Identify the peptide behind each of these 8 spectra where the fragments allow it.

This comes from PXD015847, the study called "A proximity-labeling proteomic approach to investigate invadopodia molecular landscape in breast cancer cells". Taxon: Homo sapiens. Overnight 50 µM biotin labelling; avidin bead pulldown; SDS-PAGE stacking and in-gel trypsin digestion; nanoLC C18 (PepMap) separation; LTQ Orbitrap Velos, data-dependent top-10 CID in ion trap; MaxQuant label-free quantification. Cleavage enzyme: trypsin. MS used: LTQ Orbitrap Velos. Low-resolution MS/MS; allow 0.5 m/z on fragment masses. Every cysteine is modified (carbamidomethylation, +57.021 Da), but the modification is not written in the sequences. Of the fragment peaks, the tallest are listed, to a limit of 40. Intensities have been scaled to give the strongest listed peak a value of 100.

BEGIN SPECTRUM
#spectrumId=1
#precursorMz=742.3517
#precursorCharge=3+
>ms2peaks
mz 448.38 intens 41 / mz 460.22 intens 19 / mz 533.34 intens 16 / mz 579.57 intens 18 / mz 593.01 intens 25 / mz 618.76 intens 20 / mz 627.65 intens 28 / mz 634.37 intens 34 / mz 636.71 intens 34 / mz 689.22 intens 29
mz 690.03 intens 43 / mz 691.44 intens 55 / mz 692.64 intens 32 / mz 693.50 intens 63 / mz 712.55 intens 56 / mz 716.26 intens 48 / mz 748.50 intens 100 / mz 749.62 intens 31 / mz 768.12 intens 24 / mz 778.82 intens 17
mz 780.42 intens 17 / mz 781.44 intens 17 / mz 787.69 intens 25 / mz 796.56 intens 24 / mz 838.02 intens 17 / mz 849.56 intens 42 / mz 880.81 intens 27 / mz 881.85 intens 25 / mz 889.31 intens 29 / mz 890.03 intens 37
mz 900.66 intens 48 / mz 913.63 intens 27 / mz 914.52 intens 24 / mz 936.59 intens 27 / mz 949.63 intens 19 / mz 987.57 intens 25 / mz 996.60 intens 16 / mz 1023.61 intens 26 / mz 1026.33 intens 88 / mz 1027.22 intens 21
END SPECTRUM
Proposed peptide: GGNSYHALLSTTSSTGGWCIR
P(correct): 90%
Fragment matches: 748.50 (y(6)); 1026.33 (b(20)++); 691.44 (y(5)); 849.56 (y(7)); 448.38 (y(3)); 634.37 (y(4)); 749.62 (y(6) iso1); 689.22 (b(14)++); 936.59 (y(8)); 913.63 (b(9)); 1023.61 (y(9)); 593.01 (b(12)-H2O++); 787.69 (b(17)-H2O++); 796.56 (b(17)++ or y(15)-H2O++); 768.12 (b(16)++)

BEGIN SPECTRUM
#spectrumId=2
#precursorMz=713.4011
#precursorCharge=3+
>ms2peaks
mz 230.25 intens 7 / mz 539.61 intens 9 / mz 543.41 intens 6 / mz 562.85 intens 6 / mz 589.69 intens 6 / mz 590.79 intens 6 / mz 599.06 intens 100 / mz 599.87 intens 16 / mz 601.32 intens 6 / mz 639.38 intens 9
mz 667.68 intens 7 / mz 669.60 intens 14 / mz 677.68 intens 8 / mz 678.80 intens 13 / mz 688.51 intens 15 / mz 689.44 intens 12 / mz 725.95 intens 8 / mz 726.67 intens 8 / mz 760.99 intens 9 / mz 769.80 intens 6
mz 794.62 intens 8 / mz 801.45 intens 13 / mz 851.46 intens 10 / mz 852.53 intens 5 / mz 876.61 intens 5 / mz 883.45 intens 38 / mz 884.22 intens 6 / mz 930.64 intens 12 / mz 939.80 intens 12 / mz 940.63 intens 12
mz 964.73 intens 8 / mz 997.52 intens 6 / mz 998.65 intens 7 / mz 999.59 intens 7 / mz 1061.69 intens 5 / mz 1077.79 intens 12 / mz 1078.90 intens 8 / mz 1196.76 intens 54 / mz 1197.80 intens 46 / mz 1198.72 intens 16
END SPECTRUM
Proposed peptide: EM[Oxidation]GLPVGTAAIAPIIAAVKDGK
P(correct): 30%
Fragment matches: 688.51 (y(7)); 669.60 (y(14)++ or b(14)++); 801.45 (y(8) or b(8)); 725.95 (b(15)++)

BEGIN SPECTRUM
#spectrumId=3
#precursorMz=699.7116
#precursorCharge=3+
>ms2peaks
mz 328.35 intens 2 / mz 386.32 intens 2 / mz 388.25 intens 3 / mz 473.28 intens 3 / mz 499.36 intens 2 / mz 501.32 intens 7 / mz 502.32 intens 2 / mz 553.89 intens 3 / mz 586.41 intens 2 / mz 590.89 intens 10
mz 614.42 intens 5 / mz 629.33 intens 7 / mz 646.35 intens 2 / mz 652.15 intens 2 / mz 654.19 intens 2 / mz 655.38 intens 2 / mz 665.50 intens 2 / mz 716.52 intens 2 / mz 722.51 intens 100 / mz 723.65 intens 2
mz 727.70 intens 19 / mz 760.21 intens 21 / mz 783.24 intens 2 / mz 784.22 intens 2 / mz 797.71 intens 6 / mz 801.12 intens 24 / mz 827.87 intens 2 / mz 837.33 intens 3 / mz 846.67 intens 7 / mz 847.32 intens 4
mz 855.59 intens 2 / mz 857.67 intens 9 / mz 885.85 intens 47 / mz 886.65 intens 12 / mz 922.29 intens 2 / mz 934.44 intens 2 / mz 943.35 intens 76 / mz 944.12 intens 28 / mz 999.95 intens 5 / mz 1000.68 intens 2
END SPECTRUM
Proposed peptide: VLDPSMVILEVACEPIRR
P(correct): 80%
Fragment matches: 943.35 (y(16)++); 885.85 (y(15)++); 727.70 (y(12)++); 590.89 (y(15)+++); 328.35 (b(3)); 855.59 (b(8))

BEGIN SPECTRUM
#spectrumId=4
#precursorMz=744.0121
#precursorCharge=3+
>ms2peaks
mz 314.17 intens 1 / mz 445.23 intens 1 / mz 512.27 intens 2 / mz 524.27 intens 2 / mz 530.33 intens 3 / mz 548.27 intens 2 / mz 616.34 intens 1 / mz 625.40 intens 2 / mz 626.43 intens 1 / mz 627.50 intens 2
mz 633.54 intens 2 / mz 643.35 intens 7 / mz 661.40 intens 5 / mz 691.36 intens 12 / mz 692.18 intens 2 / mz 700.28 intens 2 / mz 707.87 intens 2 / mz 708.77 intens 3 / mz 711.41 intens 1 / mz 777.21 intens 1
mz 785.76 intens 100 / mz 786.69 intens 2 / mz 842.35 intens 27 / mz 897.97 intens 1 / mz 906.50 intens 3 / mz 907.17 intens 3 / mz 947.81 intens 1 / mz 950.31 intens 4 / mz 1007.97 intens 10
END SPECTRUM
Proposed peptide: SEDSELPPQTASEAPSEGSRR
P(correct): 90%
Fragment matches: 785.76 (y(15)++); 842.35 (y(16)++ or y(8)-NH3); 691.36 (y(6)); 1007.97 (y(19)++); 643.35 (b(6)-H2O); 661.40 (b(6)); 906.50 (y(17)++); 530.33 (b(5)-H2O); 524.27 (y(15)+++); 692.18 (y(6) iso1)

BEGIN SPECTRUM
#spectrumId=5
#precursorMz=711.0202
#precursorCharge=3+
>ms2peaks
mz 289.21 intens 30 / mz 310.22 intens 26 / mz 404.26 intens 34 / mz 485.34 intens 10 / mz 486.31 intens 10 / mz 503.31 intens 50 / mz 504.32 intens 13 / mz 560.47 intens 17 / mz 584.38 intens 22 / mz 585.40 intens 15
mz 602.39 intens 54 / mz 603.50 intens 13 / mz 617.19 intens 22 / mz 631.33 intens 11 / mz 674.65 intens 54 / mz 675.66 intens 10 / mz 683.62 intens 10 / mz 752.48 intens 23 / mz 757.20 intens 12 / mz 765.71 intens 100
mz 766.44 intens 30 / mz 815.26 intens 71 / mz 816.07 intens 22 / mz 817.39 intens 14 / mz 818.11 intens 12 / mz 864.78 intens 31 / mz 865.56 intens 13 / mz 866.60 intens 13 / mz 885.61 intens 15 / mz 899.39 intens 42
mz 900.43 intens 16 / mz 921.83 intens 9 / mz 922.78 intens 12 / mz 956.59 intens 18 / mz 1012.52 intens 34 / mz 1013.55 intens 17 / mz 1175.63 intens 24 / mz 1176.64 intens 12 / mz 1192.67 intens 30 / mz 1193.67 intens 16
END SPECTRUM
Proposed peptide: CKDVVAGGPERWQMLAEGK
P(correct): 90%
Fragment matches: 765.71 (y(14)++); 815.26 (y(15)++); 602.39 (b(5)); 503.31 (b(4)); 404.26 (y(4) or b(3)); 864.78 (y(16)++ or b(15)++); 289.21 (b(2)); 584.38 (b(5)-H2O); 603.50 (b(5) iso1); 504.32 (b(4) iso1); 631.33 (y(6)-NH3); 485.34 (b(4)-H2O)

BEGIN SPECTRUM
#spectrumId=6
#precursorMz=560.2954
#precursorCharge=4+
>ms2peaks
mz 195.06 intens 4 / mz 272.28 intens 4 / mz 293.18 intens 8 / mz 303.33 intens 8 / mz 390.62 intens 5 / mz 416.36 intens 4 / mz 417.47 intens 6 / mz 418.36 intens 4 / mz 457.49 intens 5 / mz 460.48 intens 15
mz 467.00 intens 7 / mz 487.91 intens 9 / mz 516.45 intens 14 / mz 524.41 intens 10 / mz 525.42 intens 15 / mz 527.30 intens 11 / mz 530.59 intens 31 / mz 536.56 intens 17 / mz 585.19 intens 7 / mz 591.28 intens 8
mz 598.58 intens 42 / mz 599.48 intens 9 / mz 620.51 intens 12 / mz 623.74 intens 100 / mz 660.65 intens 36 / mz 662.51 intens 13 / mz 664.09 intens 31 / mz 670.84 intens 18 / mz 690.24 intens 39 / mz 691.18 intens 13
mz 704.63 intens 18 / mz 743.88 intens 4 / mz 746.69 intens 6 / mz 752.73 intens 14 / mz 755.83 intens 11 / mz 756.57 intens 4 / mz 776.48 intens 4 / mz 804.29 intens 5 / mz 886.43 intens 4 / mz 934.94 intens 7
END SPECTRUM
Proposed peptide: KLEPGGFGEKPVRPGGGDTSPR
P(correct): 90%
Fragment matches: 623.74 (y(19)+++); 598.58 (y(12)++); 536.56 (b(16)+++); 525.42 (b(5)); 662.51 (y(13)++); 620.51 (b(12)++); 755.83 (y(15)++); 591.28 (y(18)+++); 272.28 (y(2))

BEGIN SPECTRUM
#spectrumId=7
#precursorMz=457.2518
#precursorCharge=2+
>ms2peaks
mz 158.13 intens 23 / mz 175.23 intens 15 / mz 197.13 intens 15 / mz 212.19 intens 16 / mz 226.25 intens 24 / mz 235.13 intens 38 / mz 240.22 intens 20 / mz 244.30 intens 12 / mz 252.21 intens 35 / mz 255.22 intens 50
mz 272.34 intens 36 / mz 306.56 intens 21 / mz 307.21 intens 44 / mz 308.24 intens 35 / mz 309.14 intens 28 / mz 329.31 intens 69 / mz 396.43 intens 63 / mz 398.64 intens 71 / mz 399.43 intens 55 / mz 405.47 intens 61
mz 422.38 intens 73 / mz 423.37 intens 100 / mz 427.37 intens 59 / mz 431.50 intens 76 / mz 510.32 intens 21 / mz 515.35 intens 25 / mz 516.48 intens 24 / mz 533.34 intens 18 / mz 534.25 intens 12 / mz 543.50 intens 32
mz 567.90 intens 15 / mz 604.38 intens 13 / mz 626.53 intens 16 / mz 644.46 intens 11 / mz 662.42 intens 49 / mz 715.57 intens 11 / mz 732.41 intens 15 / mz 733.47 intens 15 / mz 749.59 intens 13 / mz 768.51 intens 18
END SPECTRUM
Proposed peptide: unassigned

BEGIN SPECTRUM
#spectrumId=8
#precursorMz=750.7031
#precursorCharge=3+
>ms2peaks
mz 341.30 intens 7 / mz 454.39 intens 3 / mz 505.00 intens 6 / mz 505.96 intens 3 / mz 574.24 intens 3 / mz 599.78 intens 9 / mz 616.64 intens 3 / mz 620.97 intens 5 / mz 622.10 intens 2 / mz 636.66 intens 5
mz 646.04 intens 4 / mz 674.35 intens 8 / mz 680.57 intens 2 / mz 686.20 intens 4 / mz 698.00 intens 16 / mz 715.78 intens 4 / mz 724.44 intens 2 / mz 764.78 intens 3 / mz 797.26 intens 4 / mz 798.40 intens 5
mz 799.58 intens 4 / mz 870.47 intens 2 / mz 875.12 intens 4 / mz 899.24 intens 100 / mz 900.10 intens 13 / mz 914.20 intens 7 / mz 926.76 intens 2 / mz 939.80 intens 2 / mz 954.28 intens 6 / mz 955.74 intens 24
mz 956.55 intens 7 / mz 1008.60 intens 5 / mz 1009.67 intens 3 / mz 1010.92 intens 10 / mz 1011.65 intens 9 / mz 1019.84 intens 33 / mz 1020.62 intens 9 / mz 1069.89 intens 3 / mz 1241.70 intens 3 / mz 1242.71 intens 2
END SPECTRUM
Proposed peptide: IVQIPFCGEIDCEDWIKK
P(correct): 90%
Fragment matches: 899.24 (y(14)++); 1019.84 (y(16)++); 955.74 (y(15)++); 1010.92 (y(16)-NH3++ or y(16)-H2O++); 599.78 (y(14)+++); 341.30 (b(3)); 574.24 (y(4)); 454.39 (b(4))